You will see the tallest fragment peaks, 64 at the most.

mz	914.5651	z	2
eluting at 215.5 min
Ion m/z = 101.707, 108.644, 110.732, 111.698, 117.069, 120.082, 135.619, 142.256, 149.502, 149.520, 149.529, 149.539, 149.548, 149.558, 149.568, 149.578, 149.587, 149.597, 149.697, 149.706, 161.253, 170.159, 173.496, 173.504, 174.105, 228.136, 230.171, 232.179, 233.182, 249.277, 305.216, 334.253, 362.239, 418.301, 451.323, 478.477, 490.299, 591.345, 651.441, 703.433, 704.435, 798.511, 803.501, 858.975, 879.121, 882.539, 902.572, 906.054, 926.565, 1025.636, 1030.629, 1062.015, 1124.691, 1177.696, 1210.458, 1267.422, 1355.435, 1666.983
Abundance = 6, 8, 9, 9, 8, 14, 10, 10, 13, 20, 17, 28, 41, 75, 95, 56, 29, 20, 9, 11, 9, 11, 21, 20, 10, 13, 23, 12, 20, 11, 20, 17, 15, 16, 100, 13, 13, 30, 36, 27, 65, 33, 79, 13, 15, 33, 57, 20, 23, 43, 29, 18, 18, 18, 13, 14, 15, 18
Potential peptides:
1. [TMTpro]-GQTLVVQFTVK[TMTpro] 0.99
Modified residues: a TMTpro tag on the N-terminus and a TMTpro tag on K11
Formula: C72[13C]14H144N16[15N]4O22
Theoretical neutral mass: 1827.1115 Da
Share of listed intensity explained: 42%
Cleavages seen: 9 of 10
Protein: Calreticulin (Calr, P14211)
Measured neutral mass: 1827.116 Da
Peak annotations:
451.323 → y1
651.441 → y3
798.511 → y4
926.565 → y5
1025.636 → y6
362.239 → b1
490.299 → b2
591.345 → b3
704.435 → b4
803.501 → b5
902.572 → b6
1030.629 → b7
1177.696 → b8
906.054 → p-NH3(2+)
228.136 → internal-VQ
120.082 → F immonium
305.216 → whole tag

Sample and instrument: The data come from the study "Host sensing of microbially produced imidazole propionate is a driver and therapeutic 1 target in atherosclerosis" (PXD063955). The sample was prepared from Mus musculus. The digestion used trypsin. MS2 spectra: HCD, acquired on Orbitrap Fusion.